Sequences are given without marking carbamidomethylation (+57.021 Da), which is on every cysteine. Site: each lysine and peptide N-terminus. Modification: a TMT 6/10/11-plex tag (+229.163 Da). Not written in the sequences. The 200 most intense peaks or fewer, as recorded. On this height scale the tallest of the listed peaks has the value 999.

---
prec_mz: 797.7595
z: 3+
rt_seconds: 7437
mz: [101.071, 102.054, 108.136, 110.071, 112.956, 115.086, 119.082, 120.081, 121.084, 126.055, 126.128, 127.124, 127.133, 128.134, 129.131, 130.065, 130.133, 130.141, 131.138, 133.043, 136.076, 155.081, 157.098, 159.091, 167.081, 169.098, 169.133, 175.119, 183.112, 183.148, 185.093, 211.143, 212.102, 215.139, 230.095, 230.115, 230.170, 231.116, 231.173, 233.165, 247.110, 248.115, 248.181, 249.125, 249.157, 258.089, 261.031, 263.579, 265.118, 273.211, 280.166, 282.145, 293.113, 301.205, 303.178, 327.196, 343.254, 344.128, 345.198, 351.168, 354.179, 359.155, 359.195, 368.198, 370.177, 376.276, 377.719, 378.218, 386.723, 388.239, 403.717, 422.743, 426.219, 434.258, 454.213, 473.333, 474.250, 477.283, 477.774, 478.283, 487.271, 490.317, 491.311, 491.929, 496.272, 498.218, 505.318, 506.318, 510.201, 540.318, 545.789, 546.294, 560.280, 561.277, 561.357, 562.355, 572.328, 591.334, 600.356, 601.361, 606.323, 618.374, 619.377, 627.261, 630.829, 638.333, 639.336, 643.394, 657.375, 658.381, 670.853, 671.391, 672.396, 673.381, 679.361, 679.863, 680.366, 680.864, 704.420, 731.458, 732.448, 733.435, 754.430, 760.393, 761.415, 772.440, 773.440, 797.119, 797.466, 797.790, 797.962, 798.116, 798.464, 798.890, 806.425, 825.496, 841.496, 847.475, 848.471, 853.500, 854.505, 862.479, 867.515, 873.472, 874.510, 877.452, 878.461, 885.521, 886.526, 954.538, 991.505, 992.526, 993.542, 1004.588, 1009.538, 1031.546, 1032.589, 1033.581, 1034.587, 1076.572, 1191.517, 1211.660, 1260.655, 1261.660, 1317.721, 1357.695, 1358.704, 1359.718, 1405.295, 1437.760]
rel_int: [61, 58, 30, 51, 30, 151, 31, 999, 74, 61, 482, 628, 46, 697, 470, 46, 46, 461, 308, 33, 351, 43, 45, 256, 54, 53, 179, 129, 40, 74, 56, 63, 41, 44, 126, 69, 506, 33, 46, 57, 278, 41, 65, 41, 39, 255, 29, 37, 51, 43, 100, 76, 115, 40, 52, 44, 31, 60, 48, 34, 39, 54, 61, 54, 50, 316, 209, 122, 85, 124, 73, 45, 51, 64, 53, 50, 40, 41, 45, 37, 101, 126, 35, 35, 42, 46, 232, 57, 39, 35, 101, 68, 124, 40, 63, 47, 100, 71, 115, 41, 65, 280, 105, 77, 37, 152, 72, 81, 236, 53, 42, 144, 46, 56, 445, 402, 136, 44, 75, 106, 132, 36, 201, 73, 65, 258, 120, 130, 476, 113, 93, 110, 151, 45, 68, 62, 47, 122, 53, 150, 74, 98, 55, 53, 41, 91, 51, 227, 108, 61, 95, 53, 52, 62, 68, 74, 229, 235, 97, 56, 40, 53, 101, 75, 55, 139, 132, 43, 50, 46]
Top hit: EQIGPVTQEFWDNLEK (95%)
Elemental formula: C103[13C]8H169N23[15N]2O33 | Theoretical neutral mass: 2390.2524 Da | Backbone bonds with an ion: 11 of 15 | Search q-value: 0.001
Peak identities: imm Q 101.071, imm E 102.054, imm F 120.081, imm F 13C 121.084, tag reporter 126.128, tag reporter 127.124, tag reporter 127.133, tag reporter 128.134, tag reporter 129.131, tag reporter 130.133, tag reporter 130.141, tag reporter 131.138, imm W 159.091, cleaved tag 230.170, cleaved tag 13C 231.173, int(TQE) 359.155, y(1) 376.276, b(2) 487.271, y(2) 505.318, y(2) 13C 506.318, b(3) 600.356, b(3) 13C 601.361, b(4) 657.375, b(4) 13C 658.381, y(4) 732.448, b(5) 754.430, y(5) 847.475, y(5) 13C 848.471, b(6) 853.500, b(6) 13C 854.505, b(7) 954.538, b(9) 1211.660
Probably co-isolated: SSFSPAANVLLSPLSVATALSALSLGAEQR (4+, m/z 797.44): y(1) 175.119, y(2) 303.178, y(5) 560.280, b(4) 638.333, y(7) 760.393, b(6) 806.425, b(8) 991.505, y(10) 1031.546

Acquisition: The sample was sourced from Canis lupus. Serum proteomes of dogs were compared across four groups: healthy controls, idiopathic epilepsy with antiepileptic medication, idiopathic epilepsy without medication, and structural epilepsy. Samples were labeled with TMT six-plex and pooled with an internal standard. Experimental condition: material: serum. Peptides were generated by digestion with trypsin. The spectra were recorded on Q Exactive.